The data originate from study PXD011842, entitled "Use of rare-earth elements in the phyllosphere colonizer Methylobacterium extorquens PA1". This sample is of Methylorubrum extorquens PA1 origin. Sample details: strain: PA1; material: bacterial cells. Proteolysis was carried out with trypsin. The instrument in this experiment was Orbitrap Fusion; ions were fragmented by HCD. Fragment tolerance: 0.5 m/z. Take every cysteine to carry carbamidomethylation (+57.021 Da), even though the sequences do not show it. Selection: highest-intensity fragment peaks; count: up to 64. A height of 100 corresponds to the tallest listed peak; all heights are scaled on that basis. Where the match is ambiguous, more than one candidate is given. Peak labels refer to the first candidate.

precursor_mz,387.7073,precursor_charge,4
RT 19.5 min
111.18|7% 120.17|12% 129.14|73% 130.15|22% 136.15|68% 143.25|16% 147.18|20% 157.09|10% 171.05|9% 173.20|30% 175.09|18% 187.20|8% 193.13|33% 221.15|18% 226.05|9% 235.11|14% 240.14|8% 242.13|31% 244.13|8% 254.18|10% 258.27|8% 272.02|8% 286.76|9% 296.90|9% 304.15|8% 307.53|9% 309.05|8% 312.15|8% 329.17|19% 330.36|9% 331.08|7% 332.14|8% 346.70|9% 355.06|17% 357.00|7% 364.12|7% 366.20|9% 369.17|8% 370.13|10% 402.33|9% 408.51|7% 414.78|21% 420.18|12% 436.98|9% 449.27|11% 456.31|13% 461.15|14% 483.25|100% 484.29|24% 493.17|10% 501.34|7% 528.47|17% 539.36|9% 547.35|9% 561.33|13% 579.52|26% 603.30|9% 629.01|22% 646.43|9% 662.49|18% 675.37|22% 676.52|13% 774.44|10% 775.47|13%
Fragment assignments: 175.09 is y1; 329.17 is y3; 483.25 is y5; 242.13 is y5^2+; 579.52 is y10^2+; 629.01 is y11^2+; 129.14 is b2; 157.09 is y1-18; 312.15 is y3-17; 369.17 is y4-17; 111.18 is b2-18; 120.17 is imm. F; 136.15 is imm. Y; 484.29 is y5 13C
Best hit: AGYVFRNEKPGPGR [99%]
Mass error: -0.2 ppm | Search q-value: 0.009 | Protein: Histidine--tRNA ligase (hisS, A0AAX3WJ73) | Location: 111-124 | Order not fixed by the main ion series: A1-G2, F5-K9, P10-G11, P12-G13